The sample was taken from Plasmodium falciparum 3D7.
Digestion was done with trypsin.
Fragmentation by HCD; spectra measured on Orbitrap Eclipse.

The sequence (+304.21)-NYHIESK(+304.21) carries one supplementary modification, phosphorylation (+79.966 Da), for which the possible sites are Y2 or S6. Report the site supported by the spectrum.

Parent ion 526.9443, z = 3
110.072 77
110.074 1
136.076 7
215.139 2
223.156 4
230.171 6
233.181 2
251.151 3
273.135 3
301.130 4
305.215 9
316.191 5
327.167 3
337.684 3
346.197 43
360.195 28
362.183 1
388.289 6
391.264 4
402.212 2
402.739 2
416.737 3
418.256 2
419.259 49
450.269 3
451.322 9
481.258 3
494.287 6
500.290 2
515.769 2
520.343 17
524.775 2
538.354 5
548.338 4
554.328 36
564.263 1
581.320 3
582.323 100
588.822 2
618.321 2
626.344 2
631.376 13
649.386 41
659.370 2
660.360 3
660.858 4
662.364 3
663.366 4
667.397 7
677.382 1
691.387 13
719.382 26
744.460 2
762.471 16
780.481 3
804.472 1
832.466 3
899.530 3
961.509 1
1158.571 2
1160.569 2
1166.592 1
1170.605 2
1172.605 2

Evidence: b3²⁺ at 360.195, b2 at 582.323 and b3 at 719.382. Fits S6. Does not fit Y2. Modification site S6, peptide (+304.21)-NYHIES(+79.97)K(+304.21).

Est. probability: 0.99
Ions assigned: y1 = 451.322, y2 = 618.321, y6 = 1160.569, b1 = 419.259, b2 = 582.323, b3 = 719.382, b3²⁺ = 360.195, b4 = 832.466, b4²⁺ = 416.737, b5 = 961.509, b5²⁺ = 481.258, y2-H3PO4 = 520.343, y3-H3PO4 = 649.386, y4-H3PO4 = 762.471, y5-H3PO4 = 899.530, y5-H3PO4²⁺ = 450.269, b6-H3PO4²⁺ = 515.769, a1 = 391.264, a2 = 554.328, a3 = 691.387, a4 = 804.472, precursor-H3PO4³⁺ = 494.287, int. HI-CO = 223.156, int. HI = 251.151, int. YH-CO = 273.135, int. YH = 301.130, immonium H = 110.072, immonium Y = 136.076, whole tag = 305.215